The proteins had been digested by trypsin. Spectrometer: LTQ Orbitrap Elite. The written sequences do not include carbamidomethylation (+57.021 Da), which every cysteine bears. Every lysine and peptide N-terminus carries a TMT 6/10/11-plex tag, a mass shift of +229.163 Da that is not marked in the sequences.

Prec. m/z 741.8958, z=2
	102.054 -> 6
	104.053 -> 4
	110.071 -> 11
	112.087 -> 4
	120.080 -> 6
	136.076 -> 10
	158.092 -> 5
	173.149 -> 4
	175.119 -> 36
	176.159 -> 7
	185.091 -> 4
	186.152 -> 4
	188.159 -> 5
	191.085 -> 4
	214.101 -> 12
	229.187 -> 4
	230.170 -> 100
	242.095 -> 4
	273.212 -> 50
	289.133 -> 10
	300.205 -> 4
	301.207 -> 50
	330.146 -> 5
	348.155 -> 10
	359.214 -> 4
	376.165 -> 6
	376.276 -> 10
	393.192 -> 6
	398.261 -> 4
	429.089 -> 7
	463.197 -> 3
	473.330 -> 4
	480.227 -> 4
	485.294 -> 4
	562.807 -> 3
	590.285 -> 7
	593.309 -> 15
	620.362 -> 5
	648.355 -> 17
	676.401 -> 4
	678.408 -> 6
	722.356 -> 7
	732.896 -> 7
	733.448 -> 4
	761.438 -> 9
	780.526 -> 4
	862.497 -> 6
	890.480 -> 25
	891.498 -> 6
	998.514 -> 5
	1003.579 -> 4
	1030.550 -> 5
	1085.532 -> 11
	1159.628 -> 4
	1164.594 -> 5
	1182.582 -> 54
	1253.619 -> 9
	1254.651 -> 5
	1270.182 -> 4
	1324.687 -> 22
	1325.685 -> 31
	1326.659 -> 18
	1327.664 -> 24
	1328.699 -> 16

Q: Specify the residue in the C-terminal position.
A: Arginine (R)

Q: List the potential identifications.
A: APSYLEISSMR, probability 0.99

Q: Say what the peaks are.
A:
175.119 y_1
393.192 y_3
480.227 y_4
593.309 y_5
722.356 y_6
998.514 y_8
1085.532 y_9
1182.582 y_10
301.207 b_1
398.261 b_2
485.294 b_3
648.355 b_4
761.438 b_5
890.480 b_6
1003.579 b_7
158.092 y_1-NH3
289.133 y_2-NH3
376.165 y_3-NH3
463.197 y_4-NH3
1159.628 b_9-H2O
273.212 a_1
620.362 a_4
733.448 a_5
732.896 precursor-H2O 2+
185.091 PS internal
330.146 PSY-H2O internal
348.155 PSY internal
590.285 PSYLE internal
102.054 immonium E
104.053 immonium M
112.087 immonium R-NH3
136.076 immonium Y
230.170 cleaved tag

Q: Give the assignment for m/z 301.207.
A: The peak at m/z 301.207 is the ion b_1, which here means the first residue (A), charge 1+.

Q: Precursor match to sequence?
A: The m/z should be 741.8948 in theory, so the error is +1.3 ppm.

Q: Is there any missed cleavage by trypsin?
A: None present.